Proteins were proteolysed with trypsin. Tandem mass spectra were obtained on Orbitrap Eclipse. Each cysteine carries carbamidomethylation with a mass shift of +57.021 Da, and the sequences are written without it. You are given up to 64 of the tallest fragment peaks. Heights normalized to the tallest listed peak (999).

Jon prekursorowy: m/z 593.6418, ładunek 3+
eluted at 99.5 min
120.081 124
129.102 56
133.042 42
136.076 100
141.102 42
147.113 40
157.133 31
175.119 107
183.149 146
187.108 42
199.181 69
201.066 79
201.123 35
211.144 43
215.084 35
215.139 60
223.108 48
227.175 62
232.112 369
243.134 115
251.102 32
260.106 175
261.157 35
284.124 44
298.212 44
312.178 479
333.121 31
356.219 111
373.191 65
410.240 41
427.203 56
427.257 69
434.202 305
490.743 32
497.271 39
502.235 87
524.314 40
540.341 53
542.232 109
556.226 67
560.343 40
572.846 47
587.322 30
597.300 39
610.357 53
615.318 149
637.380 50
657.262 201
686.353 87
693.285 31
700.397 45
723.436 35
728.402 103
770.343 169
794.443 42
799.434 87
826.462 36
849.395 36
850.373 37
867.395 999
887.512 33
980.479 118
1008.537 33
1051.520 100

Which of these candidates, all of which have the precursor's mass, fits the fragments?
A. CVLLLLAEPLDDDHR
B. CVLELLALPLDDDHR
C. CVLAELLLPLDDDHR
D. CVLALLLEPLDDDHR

CVLELLALPLDDDHR, option B. Matched b and y ions: 10 for A, 17 for B, 14 for C and 10 for D.

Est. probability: 99%
Explained peaks: {"y1": 175.119, "y2": 312.178, "y3": 427.203, "y4": 542.232, "y5": 657.262, "y6": 770.343, "y7": 867.395, "y7^2+": 434.202, "y8": 980.479, "y8^2+": 490.743, "y9": 1051.520, "b2": 260.106, "b3": 373.191, "b4": 502.235, "b5": 615.318, "b6": 728.402, "b7": 799.434, "y7-17": 850.373, "a1": 133.042, "a2": 232.112, "a5": 587.322, "LP-28 internal": 183.149, "LL-28 internal": 199.181, "LP internal": 211.144, "LE-28 internal": 215.139, "LL internal": 227.175, "LE internal": 243.134, "LLA internal": 298.212, "LEL internal": 356.219, "ELLA internal": 427.257, "PLDDD internal": 556.226, "PLDDDH internal": 693.285}